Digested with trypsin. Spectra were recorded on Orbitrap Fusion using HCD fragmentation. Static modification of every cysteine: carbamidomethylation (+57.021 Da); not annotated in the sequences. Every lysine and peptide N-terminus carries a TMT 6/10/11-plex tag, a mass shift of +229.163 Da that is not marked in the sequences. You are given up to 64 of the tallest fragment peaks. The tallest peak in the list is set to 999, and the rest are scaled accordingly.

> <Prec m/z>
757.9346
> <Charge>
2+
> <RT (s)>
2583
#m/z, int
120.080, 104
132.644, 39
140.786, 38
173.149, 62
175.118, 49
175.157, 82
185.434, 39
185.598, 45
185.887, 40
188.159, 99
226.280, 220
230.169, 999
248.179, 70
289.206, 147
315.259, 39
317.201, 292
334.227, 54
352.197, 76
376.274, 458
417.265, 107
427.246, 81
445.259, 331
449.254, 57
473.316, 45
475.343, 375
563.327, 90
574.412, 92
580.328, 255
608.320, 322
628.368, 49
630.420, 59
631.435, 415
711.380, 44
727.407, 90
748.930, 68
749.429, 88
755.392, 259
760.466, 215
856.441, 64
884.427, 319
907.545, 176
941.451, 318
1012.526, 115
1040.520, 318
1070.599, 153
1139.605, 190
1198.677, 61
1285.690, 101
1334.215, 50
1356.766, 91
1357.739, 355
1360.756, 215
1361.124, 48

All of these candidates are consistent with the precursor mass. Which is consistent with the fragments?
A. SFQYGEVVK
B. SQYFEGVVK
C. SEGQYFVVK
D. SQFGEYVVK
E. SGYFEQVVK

Final answer: B, SQYFEGVVK. The b and y ion matches total 10 for A, 16 for B, 8 for C, 10 for D and 8 for E.

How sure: 99%
Assignments:
  120.080 F immonium
  230.169 intact tag
  289.206 a1+
  317.201 b1+
  376.274 y1+
  417.265 a2+
  427.246 b2-H2O+
  445.259 b2+
  475.343 y2+
  574.412 y3+
  580.328 a3+
  608.320 b3+
  631.435 y4+
  748.930 parent-H2O++
  749.429 parent-NH3++
  755.392 b4+
  760.466 y5+
  856.441 a5+
  884.427 b5+
  907.545 y6+
  941.451 b6+
  1012.526 a7+
  1040.520 b7+
  1070.599 y7+
  1139.605 b8+
  1198.677 y8+